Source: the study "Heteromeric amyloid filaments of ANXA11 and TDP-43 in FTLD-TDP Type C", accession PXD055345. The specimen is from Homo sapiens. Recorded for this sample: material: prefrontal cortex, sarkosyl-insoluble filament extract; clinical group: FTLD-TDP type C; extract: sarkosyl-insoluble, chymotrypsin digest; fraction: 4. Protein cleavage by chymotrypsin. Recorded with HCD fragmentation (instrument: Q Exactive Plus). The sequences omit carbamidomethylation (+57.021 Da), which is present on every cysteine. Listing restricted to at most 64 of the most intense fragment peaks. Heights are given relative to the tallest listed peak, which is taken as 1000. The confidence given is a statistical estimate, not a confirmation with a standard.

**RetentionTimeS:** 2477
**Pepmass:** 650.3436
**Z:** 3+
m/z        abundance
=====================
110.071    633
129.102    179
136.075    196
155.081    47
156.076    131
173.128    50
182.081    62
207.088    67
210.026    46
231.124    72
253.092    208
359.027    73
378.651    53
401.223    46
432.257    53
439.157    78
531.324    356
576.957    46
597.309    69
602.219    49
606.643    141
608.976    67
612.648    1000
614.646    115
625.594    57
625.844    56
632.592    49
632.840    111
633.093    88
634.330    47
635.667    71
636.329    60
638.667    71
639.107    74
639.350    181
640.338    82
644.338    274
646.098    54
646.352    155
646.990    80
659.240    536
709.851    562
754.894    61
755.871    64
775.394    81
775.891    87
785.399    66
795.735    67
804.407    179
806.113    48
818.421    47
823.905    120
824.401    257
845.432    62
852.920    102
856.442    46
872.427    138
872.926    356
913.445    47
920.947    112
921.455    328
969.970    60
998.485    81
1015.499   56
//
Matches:
  GSVRTSGRSSGLGTDVGSRL [0.90]
Calculated mass: 1948.0086 Da
Error: +0.2 ppm
Matched intensity: 21%
Bond coverage: 6 of 19
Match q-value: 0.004
From protein: Myotubularin-related protein 5 (SBF1, O95248)
Position in protein: 1280-1299
Fragment assignments:
| m/z | ion |
|---|---|
| 709.851 | b15(2+) |
| 531.324 | y5 |
| 644.338 | prec-H2O(3+) |
| 804.407 | y8 |
| 646.352 | y6 |
| 775.891 | y16(2+) 13C |
| 775.394 | y16(2+) |
| 1015.499 | b11-NH3 |
| 432.257 | y4 |
| 401.223 | b8(2+) |